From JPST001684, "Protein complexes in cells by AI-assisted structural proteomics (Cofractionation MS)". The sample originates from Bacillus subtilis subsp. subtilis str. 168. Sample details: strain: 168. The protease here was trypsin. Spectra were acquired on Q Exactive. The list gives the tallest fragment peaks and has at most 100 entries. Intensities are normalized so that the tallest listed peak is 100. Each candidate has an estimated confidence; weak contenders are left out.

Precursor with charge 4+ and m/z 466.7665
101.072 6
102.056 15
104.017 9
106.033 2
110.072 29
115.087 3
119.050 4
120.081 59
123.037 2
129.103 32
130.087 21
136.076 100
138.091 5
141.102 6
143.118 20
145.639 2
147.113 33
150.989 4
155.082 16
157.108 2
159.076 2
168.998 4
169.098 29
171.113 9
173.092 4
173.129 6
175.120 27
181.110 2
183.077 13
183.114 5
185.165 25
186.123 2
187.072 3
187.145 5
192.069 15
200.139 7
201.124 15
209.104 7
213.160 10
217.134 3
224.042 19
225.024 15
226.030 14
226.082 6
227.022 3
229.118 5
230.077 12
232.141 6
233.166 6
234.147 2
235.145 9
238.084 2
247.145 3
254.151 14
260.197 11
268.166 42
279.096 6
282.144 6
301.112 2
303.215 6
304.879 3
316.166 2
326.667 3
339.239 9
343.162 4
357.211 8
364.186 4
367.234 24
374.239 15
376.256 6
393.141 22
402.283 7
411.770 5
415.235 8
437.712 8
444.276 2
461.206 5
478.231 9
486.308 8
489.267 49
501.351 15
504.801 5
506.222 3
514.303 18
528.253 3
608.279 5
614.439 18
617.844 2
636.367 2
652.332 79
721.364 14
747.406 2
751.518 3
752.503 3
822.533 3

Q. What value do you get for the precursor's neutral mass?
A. 1863.037 Da, which is the difference m/z − 1.00728 multiplied by 4.

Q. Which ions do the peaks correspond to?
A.
- y1 +R, 175.120
- y2 +K, 303.215
- y3 +V, 402.283
- y4 +V, 501.351
- y5 +L, 614.439
- y7 +AH, 822.533
- y7^2, 411.770
- y9^2 +GE, 504.801
- b2 +PA, 169.098
- b3 +V, 268.166
- b4 +V, 367.234
- b5 +F, 514.303
- y1-H2O, 157.108
- a2, 141.102
- a4, 339.239
- a5, 486.308
- int VEN, 343.162
- imm(E), 102.056
- imm(H), 110.072
- imm(F), 120.081

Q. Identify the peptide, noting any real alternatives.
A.
1. PAVVFVENGEAHLVVKR | firm, 99%

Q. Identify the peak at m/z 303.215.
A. The ion y2 accounts for m/z 303.215: the last 2 residues (KR), charge 1+.

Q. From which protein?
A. Diaminopimelate decarboxylase (lysA, P23630), residues 404 to 420.

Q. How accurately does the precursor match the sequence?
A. m/z calculated: 466.7664. Resulting error: +0.1 ppm.